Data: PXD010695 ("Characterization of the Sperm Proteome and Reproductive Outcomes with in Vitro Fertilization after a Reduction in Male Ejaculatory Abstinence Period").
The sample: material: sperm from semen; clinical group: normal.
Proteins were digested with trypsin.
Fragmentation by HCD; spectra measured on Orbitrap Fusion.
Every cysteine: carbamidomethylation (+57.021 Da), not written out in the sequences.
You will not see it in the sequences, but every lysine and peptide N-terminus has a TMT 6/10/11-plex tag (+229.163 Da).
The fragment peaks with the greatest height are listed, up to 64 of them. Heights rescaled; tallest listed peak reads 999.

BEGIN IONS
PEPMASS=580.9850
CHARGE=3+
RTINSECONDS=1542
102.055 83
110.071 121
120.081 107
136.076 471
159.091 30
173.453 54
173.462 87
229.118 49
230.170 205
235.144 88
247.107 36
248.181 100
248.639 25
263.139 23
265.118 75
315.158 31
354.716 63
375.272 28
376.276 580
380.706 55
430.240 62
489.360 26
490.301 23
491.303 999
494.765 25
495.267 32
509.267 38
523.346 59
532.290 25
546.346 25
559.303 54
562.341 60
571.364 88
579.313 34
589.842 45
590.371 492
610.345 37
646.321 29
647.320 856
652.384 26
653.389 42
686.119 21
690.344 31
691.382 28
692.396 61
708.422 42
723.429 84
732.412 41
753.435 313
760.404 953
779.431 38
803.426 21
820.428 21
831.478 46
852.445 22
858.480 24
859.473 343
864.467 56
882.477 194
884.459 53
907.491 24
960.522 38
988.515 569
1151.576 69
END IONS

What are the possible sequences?
NSTDLVEYVDK
How sure: 99%
Other possibilities: none in contention

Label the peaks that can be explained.
376.276 [y1]; 491.303 [y2]; 590.371 [y3]; 753.435 [y4]; 882.477 [y5]; 532.290 [b3]; 647.320 [b4]; 760.404 [b5]; 859.473 [b6]; 988.515 [b7]; 1151.576 [b8]; 864.467 [y5-H2O]; 732.412 [a5]; 831.478 [a6]; 960.522 [a7]; 229.118 [int DL]; 235.144 [int YV-CO]; 263.139 [int YV]; 102.055 [immonium E]; 136.076 [immonium Y]; 230.170 [whole tag]
Apparently also in the isolation window: LVEHFCAEFK/3 at m/z 579.99, with 523.346 [y2]; 571.364 [b3]; 652.384 [y3]; 708.422 [b4]; 723.429 [y4]